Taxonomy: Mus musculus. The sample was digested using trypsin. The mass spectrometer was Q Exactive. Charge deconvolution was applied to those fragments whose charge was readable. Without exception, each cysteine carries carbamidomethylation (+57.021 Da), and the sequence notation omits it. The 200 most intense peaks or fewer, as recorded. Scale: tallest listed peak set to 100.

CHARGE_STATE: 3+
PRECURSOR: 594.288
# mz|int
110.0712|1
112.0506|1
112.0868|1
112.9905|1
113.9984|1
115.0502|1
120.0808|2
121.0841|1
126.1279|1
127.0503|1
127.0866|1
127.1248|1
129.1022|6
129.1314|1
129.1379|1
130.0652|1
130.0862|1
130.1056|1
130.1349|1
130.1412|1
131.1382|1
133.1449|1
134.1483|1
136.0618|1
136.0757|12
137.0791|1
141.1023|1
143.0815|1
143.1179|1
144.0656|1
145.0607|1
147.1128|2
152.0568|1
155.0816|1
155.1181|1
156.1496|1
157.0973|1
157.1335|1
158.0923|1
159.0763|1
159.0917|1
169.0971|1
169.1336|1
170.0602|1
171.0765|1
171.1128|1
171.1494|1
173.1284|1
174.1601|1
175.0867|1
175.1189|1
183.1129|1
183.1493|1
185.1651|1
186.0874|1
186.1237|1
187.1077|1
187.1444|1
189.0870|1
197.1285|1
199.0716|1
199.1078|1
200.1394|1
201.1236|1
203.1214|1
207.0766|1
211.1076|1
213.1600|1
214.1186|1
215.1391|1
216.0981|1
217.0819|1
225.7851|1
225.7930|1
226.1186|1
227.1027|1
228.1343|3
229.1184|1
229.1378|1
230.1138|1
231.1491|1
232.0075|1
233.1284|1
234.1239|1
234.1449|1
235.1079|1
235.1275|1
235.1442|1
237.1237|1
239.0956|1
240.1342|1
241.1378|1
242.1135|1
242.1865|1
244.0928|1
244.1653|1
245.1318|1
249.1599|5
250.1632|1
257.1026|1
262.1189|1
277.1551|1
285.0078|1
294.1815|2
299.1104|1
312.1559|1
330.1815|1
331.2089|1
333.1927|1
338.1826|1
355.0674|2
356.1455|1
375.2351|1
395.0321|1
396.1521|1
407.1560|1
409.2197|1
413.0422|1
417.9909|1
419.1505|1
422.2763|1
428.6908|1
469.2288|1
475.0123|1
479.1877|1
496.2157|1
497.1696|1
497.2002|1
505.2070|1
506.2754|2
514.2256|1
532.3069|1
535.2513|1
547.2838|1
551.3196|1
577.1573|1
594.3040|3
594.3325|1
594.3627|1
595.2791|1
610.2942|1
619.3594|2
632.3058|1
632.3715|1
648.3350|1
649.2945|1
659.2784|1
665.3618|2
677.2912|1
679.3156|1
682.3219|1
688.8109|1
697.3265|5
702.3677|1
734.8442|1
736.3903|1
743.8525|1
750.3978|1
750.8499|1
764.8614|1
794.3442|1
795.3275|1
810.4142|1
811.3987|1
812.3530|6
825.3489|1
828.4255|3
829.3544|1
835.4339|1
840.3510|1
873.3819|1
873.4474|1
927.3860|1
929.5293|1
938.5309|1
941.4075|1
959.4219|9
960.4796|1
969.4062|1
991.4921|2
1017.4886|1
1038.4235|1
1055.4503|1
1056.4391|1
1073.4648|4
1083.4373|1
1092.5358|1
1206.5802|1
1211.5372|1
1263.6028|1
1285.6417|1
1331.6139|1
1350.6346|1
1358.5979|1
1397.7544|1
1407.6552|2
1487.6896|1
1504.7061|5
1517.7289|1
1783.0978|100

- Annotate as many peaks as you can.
    147.1128 y(1)
  294.1815 y(2)
  422.2763 y(3)
  551.3196 y(4)
  665.3618 y(5)
  828.4255 y(6)
  991.4921 y(7)
  1092.5358 y(8)
  1206.5802 y(9)
  1263.6028 y(10)
  632.3058 y(10)^2
  1350.6346 y(11)
  1407.6552 y(12)
  1504.7061 y(13)
  277.1551 b(2)
  1487.6896 b(13)
  129.1022 y(1)-18
  130.0862 y(1)-17
  648.3350 y(5)-17
  810.4142 y(6)-18
  811.3987 y(6)-17
  743.8525 y(13)-18^2
  249.1599 a(2)
  120.0808 immonium F
  136.0757 immonium Y
  121.0841 immonium F iso1
  137.0791 immonium Y iso1
  250.1632 a(2) iso1

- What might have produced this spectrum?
  1) IYPGSGNTYYNEKFK (firm)